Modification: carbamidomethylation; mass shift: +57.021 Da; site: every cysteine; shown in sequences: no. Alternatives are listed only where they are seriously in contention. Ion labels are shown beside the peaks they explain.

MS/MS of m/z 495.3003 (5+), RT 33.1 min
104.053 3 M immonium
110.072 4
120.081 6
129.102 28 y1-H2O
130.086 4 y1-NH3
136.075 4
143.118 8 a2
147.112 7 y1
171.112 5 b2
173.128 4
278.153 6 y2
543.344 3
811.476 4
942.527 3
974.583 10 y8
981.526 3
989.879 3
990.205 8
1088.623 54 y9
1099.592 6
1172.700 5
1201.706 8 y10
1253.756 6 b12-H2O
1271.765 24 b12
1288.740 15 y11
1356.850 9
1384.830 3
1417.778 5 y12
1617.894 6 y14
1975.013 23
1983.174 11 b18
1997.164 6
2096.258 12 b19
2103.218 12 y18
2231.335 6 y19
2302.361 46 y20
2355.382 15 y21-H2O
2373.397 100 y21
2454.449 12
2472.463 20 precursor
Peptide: VAAKKTKKSLESINSRLQLVMK (prob. 0.99)
Elemental formula: C108H198N32O31S | Backbone bonds with an ion: 14 of 21 | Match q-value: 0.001 | Protein match: Large ribosomal subunit protein eL30 (RPL30, P62888) | Protein's organism: Homo sapiens | Measured neutral mass: 2471.465 Da | Order taken from the database: K5-K8, S9-L10, S15-Q18

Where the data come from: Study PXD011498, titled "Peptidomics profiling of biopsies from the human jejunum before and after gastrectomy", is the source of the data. The sample was prepared from Homo sapiens. The study asks whether the peptide hormone content of the human jejunum changes after total gastrectomy, which could explain the raised plasma GLP-1 and PYY seen after surgery. Jejunal biopsies taken at surgery were compared with endoscopic biopsies from the same site after surgery, using intact-peptide LC-MS/MS. Experimental condition: material: jejunum biopsy tissue; extract: peptides, guanidine HCl homogenate, acetonitrile precipitation, HLB solid phase extraction, reduced and alkylated. No enzymatic digestion preceded the measurement of these peptides. The experiment used Q Exactive as its mass spectrometer.